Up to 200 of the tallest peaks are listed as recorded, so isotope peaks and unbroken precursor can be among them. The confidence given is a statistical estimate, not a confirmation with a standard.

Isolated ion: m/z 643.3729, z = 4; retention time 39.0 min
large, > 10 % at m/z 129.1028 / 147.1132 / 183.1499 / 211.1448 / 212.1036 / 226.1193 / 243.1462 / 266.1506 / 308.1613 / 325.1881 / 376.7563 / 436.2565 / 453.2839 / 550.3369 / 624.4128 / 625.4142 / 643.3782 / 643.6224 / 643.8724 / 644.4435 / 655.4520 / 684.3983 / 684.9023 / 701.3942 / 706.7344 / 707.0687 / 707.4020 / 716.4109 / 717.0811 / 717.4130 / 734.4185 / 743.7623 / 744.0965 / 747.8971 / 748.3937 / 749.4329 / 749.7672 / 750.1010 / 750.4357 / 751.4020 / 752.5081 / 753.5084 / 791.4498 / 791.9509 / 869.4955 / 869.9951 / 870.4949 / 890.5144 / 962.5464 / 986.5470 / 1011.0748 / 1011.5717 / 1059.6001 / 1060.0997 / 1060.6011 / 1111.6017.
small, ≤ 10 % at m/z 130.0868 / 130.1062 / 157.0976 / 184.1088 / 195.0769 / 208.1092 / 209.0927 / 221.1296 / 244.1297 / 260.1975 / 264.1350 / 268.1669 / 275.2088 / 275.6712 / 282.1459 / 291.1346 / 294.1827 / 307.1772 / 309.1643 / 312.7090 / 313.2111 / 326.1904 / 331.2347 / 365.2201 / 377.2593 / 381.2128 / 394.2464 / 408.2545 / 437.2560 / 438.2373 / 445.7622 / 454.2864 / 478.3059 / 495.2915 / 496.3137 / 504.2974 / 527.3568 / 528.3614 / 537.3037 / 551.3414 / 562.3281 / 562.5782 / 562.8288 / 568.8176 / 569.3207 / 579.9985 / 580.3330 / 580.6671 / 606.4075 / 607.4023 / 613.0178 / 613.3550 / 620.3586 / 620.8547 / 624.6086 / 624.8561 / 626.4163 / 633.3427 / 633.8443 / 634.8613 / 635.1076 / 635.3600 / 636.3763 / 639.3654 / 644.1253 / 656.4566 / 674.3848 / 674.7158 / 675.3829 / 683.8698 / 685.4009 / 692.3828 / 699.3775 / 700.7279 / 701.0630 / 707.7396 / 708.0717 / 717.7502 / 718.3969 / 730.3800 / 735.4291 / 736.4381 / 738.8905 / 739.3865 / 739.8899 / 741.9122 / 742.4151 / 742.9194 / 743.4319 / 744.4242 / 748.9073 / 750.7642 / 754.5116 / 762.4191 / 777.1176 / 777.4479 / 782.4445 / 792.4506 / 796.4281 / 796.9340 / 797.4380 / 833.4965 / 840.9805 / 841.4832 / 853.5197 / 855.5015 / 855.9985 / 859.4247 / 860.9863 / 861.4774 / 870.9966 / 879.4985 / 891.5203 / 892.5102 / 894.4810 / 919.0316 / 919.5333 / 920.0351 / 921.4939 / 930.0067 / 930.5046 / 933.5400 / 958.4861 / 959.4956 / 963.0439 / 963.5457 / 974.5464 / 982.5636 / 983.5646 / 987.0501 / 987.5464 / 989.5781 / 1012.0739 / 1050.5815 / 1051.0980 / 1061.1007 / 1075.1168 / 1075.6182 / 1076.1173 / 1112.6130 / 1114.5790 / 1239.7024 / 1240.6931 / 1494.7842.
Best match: KNPLPPSVGVVDKKEETQPPVALK [99%]
PTMs: none; Elemental formula: C116H196N30O35; Calculated mass: 2569.4479 Da; Share of listed intensity explained: 55%; Protein match: SERPINE1 mRNA-binding protein 1 (SERBP1, Q8NC51); Taxon: Homo sapiens; Observed mass: 2569.462 Da; Residues whose order the peaks leave open: K1-N2, P3-L4, T17-Q18, P20-V21
Peak assignments: 147.1132 [y_1], 260.1975 [y_2], 331.2347 [y_3], 527.3568 [y_5], 624.4128 [y_6], 312.7090 [y_6++], 853.5197 [y_8], 982.5636 [y_9], 1111.6017 [y_10], 1239.7024 [y_11], 620.3586 [y_11++], 684.3983 [y_12++], 741.9122 [y_13++], 791.4498 [y_14++], 840.9805 [y_15++], 869.4955 [y_16++], 579.9985 [y_16+++], 919.0316 [y_17++], 613.0178 [y_17+++], 962.5464 [y_18++], 1011.0748 [y_19++], 674.3848 [y_19+++], 1059.6001 [y_20++], 706.7344 [y_20+++], 243.1462 [b_2], 453.2839 [b_4], 550.3369 [b_5], 275.6712 [b_5++], 734.4185 [b_7], 833.4965 [b_8], 890.5144 [b_9], 445.7622 [b_9++], 989.5781 [b_10], 495.2915 [b_10++], 129.1028 [y_1-H2O], 130.0868 [y_1-NH3], 782.4445 [y_14-H2O++], 860.9863 [y_16-NH3++], 1050.5815 [y_20-H2O++], 1051.0980 [y_20-NH3++], 226.1193 [b_2-NH3], 436.2565 [b_4-NH3], 716.4109 [b_7-H2O], 157.0976 [internal VG], 183.1499 [internal PL-CO], 184.1088 [internal NP-CO], 211.1448 [internal PL], 212.1036 [internal NP], 244.1297 [internal DK], 264.1350 [internal PPS-H2O], 268.1669 [internal PVA], 282.1459 [internal PPS], 294.1827 [internal PPV], 325.1881 [internal NPL], 365.2201 [internal PPVA], 381.2128 [internal PPSV], 438.2373 [internal PPSVG], 478.3059 [internal PPVAL], 537.3037 [internal PPSVGV], 130.1062 [y_1-H2O isotope], 313.2111 [y_6++ isotope], 326.1904 [internal NPL isotope], 437.2560 [b_4-NH3 isotope], 454.2864 [b_4 isotope], 528.3614 [y_5 isotope], 551.3414 [b_5 isotope], 580.3330 [y_16+++ isotope], 580.6671 [y_16+++ 2nd isotope], 613.3550 [y_17+++ isotope], 620.8547 [y_11++ isotope], 625.4142 [y_6 isotope], 626.4163 [y_6 2nd isotope], 674.7158 [y_19+++ isotope], 684.9023 [y_12++ isotope], 685.4009 [y_12++ 2nd isotope], 707.0687 [y_20+++ isotope], 707.4020 [y_20+++ 2nd isotope], 707.7396 [y_20+++ 3rd isotope], 742.4151 [y_13++ isotope], 742.9194 [y_13++ 2nd isotope], 791.9509 [y_14++ isotope], 792.4506 [y_14++ 2nd isotope], 841.4832 [y_15++ isotope], 869.9951 [y_16++ isotope], 870.4949 [y_16++ 2nd isotope], 870.9966 [y_16++ 3rd isotope], 891.5203 [b_9 isotope], 919.5333 [y_17++ isotope], 920.0351 [y_17++ 2nd isotope], 963.0439 [y_18++ isotope], 963.5457 [y_18++ 2nd isotope], 983.5646 [y_9 isotope], 1011.5717 [y_19++ isotope], 1012.0739 [y_19++ 2nd isotope], 1060.0997 [y_20++ isotope], 1060.6011 [y_20++ 2nd isotope], 1061.1007 [y_20++ 3rd isotope], 1112.6130 [y_10 isotope]

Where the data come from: Sample origin: Homo sapiens. Protease for the digest: trypsin. Fragmentation: HCD.